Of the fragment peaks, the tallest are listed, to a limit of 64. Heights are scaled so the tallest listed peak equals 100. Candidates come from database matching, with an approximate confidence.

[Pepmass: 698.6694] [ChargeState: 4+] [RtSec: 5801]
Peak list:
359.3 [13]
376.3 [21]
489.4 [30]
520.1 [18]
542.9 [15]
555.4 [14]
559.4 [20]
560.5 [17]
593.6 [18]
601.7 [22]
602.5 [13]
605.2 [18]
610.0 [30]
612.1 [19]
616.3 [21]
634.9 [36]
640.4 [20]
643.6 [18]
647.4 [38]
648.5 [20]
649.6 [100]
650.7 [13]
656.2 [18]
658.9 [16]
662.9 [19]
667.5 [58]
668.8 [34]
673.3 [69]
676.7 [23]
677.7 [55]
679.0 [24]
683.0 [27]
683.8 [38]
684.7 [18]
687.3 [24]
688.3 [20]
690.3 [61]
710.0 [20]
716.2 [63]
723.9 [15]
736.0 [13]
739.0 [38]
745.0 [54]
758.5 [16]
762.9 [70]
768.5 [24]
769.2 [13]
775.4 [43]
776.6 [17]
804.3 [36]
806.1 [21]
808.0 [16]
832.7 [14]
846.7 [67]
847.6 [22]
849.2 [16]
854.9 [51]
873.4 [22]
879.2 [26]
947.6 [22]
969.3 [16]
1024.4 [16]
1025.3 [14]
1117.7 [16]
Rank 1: [TMT6plex]-GK[TMT6plex]TPPVAVTSPITHTAQSALK[TMT6plex] - 99%
Precursor error: -3.3 ppm
Intensity explained: 36%
Bonds covered: 12 of 20
Protein: Neuron navigator 1 (NAV1, Q8NEY1)
Ion assignments: 376.3 (y1); 489.4 (y2); 520.1 (b6^2); 542.9 (y8^2); 555.4 (b7^2); 647.4 (y4); 648.5 (y4 13C); 649.6 (b15^3 or y10^2); 673.3 (b16^3); 745.0 (b18^3); 775.4 (y5); 776.6 (y5 13C); 804.3 (b12^2); 846.7 (y6); 847.6 (y6 13C); 854.9 (b13^2); 947.6 (y7); 1024.4 (y18^2)

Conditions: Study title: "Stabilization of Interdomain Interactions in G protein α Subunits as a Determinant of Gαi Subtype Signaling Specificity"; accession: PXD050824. Organism(s): Homo sapiens. Digested with trypsin. Run on Orbitrap Fusion, fragmented with CID. MS2 resolution: low (0.5 m/z tolerance).